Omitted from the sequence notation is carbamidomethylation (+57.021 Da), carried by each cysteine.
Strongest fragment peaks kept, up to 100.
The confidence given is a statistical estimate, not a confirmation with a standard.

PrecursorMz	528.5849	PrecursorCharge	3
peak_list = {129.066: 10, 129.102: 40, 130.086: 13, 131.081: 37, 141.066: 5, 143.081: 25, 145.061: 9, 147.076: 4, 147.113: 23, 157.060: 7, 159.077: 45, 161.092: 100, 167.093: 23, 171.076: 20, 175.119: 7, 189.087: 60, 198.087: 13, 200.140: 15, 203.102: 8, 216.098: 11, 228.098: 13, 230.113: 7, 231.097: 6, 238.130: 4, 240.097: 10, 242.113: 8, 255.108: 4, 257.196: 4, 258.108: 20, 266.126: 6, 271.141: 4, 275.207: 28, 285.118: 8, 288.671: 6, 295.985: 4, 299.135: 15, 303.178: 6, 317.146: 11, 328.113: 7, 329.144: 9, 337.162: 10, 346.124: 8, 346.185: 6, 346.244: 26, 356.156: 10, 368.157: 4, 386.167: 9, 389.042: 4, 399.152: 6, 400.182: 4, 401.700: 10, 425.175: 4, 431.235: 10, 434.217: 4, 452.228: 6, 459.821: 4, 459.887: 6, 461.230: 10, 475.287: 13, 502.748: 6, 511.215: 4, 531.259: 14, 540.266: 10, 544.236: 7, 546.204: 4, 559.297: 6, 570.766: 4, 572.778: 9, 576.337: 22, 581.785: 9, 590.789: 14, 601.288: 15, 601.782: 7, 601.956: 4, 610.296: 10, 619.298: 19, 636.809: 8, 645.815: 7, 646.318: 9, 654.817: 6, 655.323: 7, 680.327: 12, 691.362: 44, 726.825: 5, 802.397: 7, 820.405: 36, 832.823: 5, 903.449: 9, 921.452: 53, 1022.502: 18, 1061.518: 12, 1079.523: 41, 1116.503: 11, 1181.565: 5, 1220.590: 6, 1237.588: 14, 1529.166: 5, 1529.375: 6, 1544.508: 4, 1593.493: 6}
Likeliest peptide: TSSAGTGTTEDTEAKK - secure, 99%
Molecular formula: C62H106N18O30; Calculated monoisotopic mass: 1582.7322 Da; Precursor mass error: +0.4 ppm; Bonds covered: 14 of 15; Protein match: SAP domain-containing ribonucleoprotein (SARNP, P82979); Protein positions: 185-200; Organism: Homo sapiens; Precursor neutral mass: 1582.733 Da; Stretches of unproven order: T1-S2
Ion assignments: a2 at 161.092, b2 at 189.087, y8 at 921.452, internal-SA at 159.077, y6 at 691.362, y10 at 1079.523, y1-18 at 129.102, internal-SA-28 at 131.081, y7 at 820.405, y2 at 275.207, y3 at 346.244, y1 at 147.113, y5 at 576.337, b2-18 at 171.076, b3-18 at 258.108, y12^2 at 619.298, y9 at 1022.502, internal-AK at 200.140, y11^2 at 590.789, y10-18^2 at 531.259, y12 at 1237.588, y4 at 475.287, y1-17 at 130.086, internal-SAG-18 at 198.087, y10-18 at 1061.518, internal-SAGT at 317.146, internal-SAG at 216.098, y10^2 at 540.266, internal-AG at 129.066, y7-18^2 at 401.700, y12-18^2 at 610.296, y8^2 at 461.230, y11-18^2 at 581.785, b5-18 at 386.167, b4-18 at 329.144, y8-18 at 903.449, y13-18^2+i at 646.318, internal-TED at 346.124, internal-TT at 203.102, internal-AGT at 230.113, y7-18 at 802.397, b7-18 at 544.236, internal-TED-18 at 328.113, y13-18^2 at 645.815, y13^2+i at 655.323, y6^2 at 346.185, y8-18^2 at 452.228, internal-TE at 231.097, y13^2 at 654.817, y5^2 at 288.671, y9-18^2 at 502.748, internal-SA-18 at 141.066, y2-18 at 257.196

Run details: Organism of origin: Homo sapiens. Sample details: clinical group: histologically normal; time: adult; material: monocytes; extract: basic reversed-phase peptide fractionation; method: basic reversed-phase fractionation, LTQ Orbitrap Elite; fraction: 18. The method of fragmentation was HCD.